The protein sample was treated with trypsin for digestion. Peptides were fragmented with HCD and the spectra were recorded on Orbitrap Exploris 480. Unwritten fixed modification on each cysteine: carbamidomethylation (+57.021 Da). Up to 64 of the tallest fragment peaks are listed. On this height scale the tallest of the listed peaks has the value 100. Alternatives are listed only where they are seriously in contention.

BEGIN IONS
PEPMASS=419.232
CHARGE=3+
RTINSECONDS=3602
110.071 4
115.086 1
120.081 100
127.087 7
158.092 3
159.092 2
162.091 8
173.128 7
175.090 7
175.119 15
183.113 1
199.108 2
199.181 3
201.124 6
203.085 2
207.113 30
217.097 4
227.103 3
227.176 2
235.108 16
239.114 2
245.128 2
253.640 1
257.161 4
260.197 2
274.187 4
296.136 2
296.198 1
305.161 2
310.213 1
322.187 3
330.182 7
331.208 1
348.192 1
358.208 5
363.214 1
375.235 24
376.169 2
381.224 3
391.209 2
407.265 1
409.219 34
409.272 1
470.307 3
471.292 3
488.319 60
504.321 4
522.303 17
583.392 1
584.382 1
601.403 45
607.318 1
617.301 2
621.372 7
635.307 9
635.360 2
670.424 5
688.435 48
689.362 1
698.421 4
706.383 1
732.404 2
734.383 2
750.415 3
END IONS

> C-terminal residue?
R, that is, arginine.

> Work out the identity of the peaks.
110.071 imm(H)
120.081 imm(F)
158.092 y1-NH3
175.119 y1
239.114 b2
253.640 b5++
296.136 b3
305.161 y2-NH3
322.187 y2
330.182 internal-LSF-H2O
348.192 internal-LSF
381.224 a4
391.209 b4-H2O
409.219 b4
522.303 y4
617.301 b6-H2O
621.372 y5
706.383 a7
732.404 y6-H2O
734.383 b7
750.415 y6

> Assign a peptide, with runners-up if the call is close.
#1 HTGLPEVLSFR (99%)

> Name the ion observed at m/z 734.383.
The peak at m/z 734.383 belongs to b7, i.e. the first 7 residues (HTGLPEV), charge 1+.

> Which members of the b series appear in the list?
b2, b3, b4, b5 and b7.

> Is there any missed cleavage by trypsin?
There are none.